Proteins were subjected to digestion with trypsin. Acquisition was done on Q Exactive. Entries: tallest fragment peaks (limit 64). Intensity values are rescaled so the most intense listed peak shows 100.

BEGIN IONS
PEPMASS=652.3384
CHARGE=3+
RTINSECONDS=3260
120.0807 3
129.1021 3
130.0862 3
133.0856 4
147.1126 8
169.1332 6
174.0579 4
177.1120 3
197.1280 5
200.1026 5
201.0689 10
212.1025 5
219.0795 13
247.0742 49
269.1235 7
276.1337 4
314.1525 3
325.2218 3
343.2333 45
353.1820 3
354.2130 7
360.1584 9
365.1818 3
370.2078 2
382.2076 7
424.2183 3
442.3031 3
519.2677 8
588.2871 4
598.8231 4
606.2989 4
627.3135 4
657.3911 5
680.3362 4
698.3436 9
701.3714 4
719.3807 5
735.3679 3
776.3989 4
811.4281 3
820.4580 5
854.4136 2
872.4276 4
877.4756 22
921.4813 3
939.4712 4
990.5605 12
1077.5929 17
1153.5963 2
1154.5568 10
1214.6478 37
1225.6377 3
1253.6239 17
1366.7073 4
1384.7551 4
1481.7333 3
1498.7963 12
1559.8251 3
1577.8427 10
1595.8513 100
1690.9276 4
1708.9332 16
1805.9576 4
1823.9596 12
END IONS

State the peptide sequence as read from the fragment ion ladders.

The neutral mass of the precursor (m/z 652.3384, 3+) is 1953.993 Da.

y ions: C-terminus first, starting mass water plus a proton (19.018):
y1 147.1126: +128.0948 = K
y3 343.2333: +196.1207 = possibly P + V
y4 442.3031: +99.0698 = V
y6 657.3911: +215.0880 = possibly N + T, or Q + S
y7 820.4580: +163.0669 = Y
y8 877.4756: +57.0176 = G
y9 990.5605: +113.0849 = L/I
y10 1077.5929: +87.0324 = S
y11 1214.6478: +137.0549 = H
y13 1384.7551: +170.1073 = possibly A + V, or G + L/I
y14 1498.7963: +114.0412 = N
y15 1595.8513: +97.0550 = P
y16 1708.9332: +113.0819 = L/I
y17 1823.9596: +115.0264 = D
Step from the final y ion to the whole peptide (MH+): 131.04 = M

Start at 1.007 (a proton) and follow the b series from the N-terminus:
b2 247.0742: +246.0669 = possibly D + M
b3 360.1584: +113.0842 = L/I

So far the sequence reads MDLPN(170.1073 Da)HSLGY(215.0880 Da)V(196.1207 Da)K, with masses in place of the unread parts. L = Leu or Ile.

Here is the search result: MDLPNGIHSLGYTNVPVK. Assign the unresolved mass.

- GI: calculated 170.106, observed 170.1073
- TN: calculated 215.091, observed 215.0880
- PV: calculated 196.121, observed 196.1207
The peptide's calculated mass is 1953.998 Da.

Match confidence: 0.99
Annotated peaks:
mz,ion
147.1126,y1 +K
343.2333,y3 +PV
442.3031,y4 +V
657.3911,y6 +TN
820.4580,y7 +Y
877.4756,y8 +G
990.5605,y9 +L
1077.5929,y10 +S
1214.6478,y11 +H
1384.7551,y13 +GI
1498.7963,y14 +N
1595.8513,y15 +P
1708.9332,y16 +L
1823.9596,y17 +D
247.0742,b2 +MD
360.1584,b3 +L
129.1021,y1-H2O
130.0862,y1-NH3
325.2218,y3-H2O
598.8231,y11-H2O++
1577.8427,y15-H2O
1690.9276,y16-H2O
1805.9576,y17-H2O
219.0795,a2
169.1332,VP-CO internal
197.1280,VP internal
212.1025,PN internal
269.1235,PNG internal
382.2076,LPNG internal
519.2677,PNGIH internal
606.2989,PNGIHS internal